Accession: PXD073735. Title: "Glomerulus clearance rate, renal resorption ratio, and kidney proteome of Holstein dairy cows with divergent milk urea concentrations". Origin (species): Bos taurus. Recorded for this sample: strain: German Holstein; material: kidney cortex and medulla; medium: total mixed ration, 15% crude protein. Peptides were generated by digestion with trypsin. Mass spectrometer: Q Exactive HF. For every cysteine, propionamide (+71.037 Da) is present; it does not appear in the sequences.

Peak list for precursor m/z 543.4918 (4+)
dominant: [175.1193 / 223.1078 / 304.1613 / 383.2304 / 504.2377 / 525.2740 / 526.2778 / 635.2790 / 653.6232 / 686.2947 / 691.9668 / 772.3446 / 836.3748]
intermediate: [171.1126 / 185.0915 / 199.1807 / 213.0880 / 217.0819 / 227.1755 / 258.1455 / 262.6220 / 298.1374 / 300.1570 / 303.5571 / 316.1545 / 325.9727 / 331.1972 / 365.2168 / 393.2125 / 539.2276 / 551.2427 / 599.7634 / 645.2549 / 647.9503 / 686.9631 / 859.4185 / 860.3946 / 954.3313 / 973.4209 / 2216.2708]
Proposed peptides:
* PDEGRLEGSEQNSHMAEER, probability 99%
Modifications: none | Elemental formula: C85H135N29O36S | Calculated mass: 2169.9345 Da | Precursor error: +1.6 ppm | Share of listed intensity explained: 53% | Bond coverage: 9 of 18 | Specificity: one end was not made by the enzyme
Labelled peaks: [(691.9668, "y18^3"), (635.2790, "y5"), (653.6232, "y17^3"), (175.1193, "y1"), (504.2377, "y4"), (772.3446, "y6"), (836.3748, "b8-18"), (304.1613, "y2"), (599.7634, "b11^2"), (300.1570, "int. LEG"), (217.0819, "int. SE"), (973.4209, "y8"), (185.0915, "a2"), (551.2427, "y9^2"), (539.2276, "p-17^4"), (213.0880, "b2")]